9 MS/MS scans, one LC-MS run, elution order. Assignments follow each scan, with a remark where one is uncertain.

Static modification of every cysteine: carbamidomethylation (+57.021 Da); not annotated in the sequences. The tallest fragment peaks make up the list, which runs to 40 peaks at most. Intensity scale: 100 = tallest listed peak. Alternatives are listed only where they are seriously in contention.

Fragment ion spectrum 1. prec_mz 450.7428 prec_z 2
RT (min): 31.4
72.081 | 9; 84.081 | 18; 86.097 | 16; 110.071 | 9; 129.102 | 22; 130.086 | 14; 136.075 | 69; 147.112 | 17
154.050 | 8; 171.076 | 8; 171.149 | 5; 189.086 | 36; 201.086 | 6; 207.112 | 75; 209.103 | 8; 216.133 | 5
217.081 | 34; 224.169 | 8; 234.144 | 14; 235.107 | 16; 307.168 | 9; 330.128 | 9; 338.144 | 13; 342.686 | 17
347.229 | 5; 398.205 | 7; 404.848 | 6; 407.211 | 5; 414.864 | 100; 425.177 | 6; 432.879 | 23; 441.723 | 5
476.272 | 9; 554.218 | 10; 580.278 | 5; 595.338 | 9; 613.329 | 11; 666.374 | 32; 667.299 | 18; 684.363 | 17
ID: AYAEELAK[Label:13C(6)]
Match probability: 25%
Peak assignments: 86.10 = imm(L/I), 136.08 = imm(Y), 207.11 = a2, 224.17 = y2, 235.11 = b2, 330.13 = int. AEE, 595.34 = y5, 666.37 = y6

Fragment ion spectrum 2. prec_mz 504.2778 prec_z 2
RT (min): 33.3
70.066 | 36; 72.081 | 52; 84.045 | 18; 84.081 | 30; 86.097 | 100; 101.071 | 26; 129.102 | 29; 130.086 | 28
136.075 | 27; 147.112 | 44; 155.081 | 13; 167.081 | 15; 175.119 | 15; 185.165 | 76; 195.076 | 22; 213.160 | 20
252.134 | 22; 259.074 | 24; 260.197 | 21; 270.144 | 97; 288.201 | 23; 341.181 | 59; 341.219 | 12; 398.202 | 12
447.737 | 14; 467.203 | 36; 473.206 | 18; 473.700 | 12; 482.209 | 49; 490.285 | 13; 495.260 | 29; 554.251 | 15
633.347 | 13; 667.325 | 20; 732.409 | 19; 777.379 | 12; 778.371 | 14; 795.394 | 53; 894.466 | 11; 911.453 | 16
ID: LVQLGQAEK, carrying a sodium ion in place of a proton (+21.982 Da) at an undetermined site
Match probability: 90%
Peak assignments: 72.08 = imm(V), 84.05 = imm(Q-NH3), 84.08 = imm(K-NH3), 86.10 = imm(L/I), 101.07 = imm(Q), 129.10 = y1-H2O, 130.09 = y1-NH3, 147.11 = y1, 185.17 = a2, 213.16 = b2, 341.22 = b3, 398.20 = y7(2+), 447.74 = y8(2+), 554.25 = y5, 777.38 = y7-H2O, 778.37 = y7-NH3, 795.39 = y7, 894.47 = y8

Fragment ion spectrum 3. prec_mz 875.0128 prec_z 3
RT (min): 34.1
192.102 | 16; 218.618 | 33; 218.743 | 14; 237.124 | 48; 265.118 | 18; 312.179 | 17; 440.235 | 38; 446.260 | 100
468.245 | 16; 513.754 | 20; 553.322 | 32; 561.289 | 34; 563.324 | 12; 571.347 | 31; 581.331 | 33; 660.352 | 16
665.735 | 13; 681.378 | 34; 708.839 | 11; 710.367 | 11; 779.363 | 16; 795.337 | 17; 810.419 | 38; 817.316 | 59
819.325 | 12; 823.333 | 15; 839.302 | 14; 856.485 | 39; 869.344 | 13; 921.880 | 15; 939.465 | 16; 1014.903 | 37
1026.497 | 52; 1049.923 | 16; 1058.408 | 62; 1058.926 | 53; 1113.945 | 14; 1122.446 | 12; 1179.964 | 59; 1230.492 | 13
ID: YTDQSGEEEEDYESEEQLQHR + a sodium ion in place of a proton (+21.982 Da) (site open)
Match probability: 90%
Peak assignments: 237.12 = a2, 265.12 = b2, 312.18 = y2, 440.24 = y3, 513.75 = y8(2+), 553.32 = y4, 681.38 = y5, 810.42 = y6, 869.34 = precursor-NH3(3+), 921.88 = y14(2+), 939.47 = y7, 1014.90 = y16(2+), 1026.50 = y8, 1049.92 = y17-NH3(2+), 1058.41 = y17(2+), 1113.95 = y18-NH3(2+), 1122.45 = y18(2+), 1179.96 = y19(2+), 1230.49 = y20(2+)

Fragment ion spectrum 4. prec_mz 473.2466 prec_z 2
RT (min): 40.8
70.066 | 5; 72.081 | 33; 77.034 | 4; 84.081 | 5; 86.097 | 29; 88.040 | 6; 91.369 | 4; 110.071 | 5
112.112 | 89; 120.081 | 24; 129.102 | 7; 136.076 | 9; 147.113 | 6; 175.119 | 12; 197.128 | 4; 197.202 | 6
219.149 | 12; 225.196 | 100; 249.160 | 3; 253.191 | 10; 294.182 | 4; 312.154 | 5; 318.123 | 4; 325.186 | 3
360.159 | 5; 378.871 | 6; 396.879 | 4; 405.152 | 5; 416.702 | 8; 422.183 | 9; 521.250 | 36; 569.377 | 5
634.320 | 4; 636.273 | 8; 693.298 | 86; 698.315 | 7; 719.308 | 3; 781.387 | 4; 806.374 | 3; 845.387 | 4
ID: [Delta:H(2)C(2)]-LLGDVSCR
Match probability: 85%
Precursor error: +3.9 ppm | Share of listed intensity explained: 74% | Bonds covered: 6 of 7 | Order taken from the database: S6-C7
Peak assignments: 72.08 = imm(V), 86.10 = imm(L/I), 88.04 = imm(D), 112.11 = a1, 175.12 = y1, 225.20 = a2, 253.19 = b2, 318.12 = y2-NH3, 405.15 = y3-NH3, 422.18 = y3, 521.25 = y4, 636.27 = y5, 693.30 = y6, 806.37 = y7

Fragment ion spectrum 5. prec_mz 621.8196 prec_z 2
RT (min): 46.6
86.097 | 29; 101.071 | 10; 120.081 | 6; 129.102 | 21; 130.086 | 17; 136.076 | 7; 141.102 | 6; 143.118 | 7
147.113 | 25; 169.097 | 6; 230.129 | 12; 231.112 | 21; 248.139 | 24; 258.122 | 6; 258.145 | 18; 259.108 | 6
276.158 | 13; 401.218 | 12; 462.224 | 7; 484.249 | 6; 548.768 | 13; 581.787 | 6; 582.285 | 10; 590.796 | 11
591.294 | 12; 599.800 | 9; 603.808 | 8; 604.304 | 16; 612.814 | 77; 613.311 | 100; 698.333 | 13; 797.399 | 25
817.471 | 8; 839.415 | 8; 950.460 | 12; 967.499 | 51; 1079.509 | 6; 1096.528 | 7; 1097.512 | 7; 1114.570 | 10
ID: QFGIVTIGEEK, carrying a sodium ion in place of a proton (+21.982 Da) at an undetermined site
Match probability: 90%
Peak assignments: 86.10 = imm(L/I), 101.07 = a1, 120.08 = imm(F), 129.10 = y1-H2O, 130.09 = y1-NH3, 147.11 = y1, 248.14 = a2, 258.12 = b2-H2O, 258.15 = y2-H2O, 259.11 = b2-NH3, 276.16 = y2, 484.25 = y9(2+), 612.81 = precursor-H2O(2+), 613.31 = precursor-NH3(2+), 698.33 = y6, 797.40 = y7, 950.46 = b9-NH3, 967.50 = b9, 1079.51 = b10-NH3, 1096.53 = b10, 1114.57 = y10

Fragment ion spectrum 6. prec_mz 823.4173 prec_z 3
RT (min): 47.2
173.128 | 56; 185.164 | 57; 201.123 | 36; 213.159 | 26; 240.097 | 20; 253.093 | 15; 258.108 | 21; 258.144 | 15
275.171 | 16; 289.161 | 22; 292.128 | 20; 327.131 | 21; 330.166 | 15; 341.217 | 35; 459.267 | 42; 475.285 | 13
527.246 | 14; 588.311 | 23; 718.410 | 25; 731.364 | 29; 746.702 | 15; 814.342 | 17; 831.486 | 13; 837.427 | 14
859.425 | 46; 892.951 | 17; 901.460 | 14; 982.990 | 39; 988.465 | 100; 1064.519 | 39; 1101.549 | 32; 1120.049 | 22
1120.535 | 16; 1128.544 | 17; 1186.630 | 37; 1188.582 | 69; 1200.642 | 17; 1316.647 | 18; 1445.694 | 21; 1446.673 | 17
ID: VLQYYQE[Methyl]SEKPEELGSVTVQK
Match probability: 30%
Alternatives: VLQYYQESE[Methyl]KPEELGSVTVQK (prob. 30%); VLQYYQESEKPE[Methyl]ELGSVTVQK (prob. 15%); VLQYYQESEKPEE[Methyl]LGSVTVQK (prob. 15%)
Peak assignments (first sequence): 185.16 = a2, 213.16 = b2, 258.14 = y2-NH3, 275.17 = y2, 341.22 = b3, 475.29 = y4, 718.41 = y7, 831.49 = y8, 837.43 = y15(2+), 892.95 = y16-NH3(2+), 901.46 = y16(2+), 982.99 = y17(2+), 1064.52 = y18(2+), 1120.05 = y19-NH3(2+), 1128.54 = y19(2+), 1186.63 = y11

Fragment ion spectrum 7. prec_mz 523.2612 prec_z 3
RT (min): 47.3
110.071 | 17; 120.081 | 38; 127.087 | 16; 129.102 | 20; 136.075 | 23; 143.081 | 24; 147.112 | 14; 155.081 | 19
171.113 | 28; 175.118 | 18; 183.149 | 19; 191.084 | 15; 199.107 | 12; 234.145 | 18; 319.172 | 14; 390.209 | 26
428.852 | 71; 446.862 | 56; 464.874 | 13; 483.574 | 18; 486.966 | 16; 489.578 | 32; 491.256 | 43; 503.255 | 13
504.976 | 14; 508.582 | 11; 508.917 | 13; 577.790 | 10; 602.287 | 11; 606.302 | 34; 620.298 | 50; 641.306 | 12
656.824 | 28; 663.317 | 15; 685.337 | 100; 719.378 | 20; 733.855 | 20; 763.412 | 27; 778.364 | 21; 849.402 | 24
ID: no peptide assigned

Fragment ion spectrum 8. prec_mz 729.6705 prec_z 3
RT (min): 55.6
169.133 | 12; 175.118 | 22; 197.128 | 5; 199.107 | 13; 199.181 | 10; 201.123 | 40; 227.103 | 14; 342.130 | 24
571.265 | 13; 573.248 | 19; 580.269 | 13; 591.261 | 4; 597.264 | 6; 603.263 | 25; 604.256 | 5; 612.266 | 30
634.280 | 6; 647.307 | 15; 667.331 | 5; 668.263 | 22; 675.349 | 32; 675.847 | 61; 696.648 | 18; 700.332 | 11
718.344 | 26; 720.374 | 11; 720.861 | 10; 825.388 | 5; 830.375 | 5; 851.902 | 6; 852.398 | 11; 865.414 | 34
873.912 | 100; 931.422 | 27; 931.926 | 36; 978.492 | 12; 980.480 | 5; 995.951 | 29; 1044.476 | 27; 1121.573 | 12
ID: no confident match

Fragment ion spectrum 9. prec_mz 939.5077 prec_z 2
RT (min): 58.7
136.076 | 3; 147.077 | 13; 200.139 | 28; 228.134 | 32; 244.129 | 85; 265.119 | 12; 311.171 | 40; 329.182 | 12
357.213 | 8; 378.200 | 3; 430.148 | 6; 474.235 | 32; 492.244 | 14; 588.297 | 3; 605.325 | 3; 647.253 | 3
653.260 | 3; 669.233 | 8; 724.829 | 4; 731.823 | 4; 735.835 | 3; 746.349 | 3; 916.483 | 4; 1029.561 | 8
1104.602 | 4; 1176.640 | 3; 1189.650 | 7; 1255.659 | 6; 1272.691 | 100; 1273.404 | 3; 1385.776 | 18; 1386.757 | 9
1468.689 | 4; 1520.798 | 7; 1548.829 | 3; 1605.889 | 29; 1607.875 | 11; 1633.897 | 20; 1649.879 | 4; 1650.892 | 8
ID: INYTINIMELKTNGPR picked at isotope +1
Match probability: 35%
Alternatives: INTYINIMELKTNGPR picked at isotope +1 (prob. 5%)
Peak assignments (first sequence): 136.08 = imm(Y), 200.14 = a2, 228.13 = b2, 265.12 = int. YT, 311.17 = int. TIN-H2O, 329.18 = int. TIN, 474.24 = b4-H2O, 492.24 = b4, 588.30 = b5-NH3, 605.33 = b5, 1255.66 = y11-NH3, 1272.69 = y11, 1385.78 = y12, 1548.83 = b13, 1649.88 = y14, 1650.89 = y14 13C

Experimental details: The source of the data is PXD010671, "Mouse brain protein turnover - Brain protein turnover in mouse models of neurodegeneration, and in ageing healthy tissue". Sample origin: Mus musculus. Mice fed 13C6-lysine diet for 6-8 days; tissue fractionated, proteins detergent-extracted, SDS-PAGE, 16 gel slices in-gel trypsin digested; nanoLC C18 120 min gradient, Q Exactive Plus DDA HCD; SILAM turnover and label-free quantification in MaxQuant. Digested with trypsin. Fragmentation method: HCD.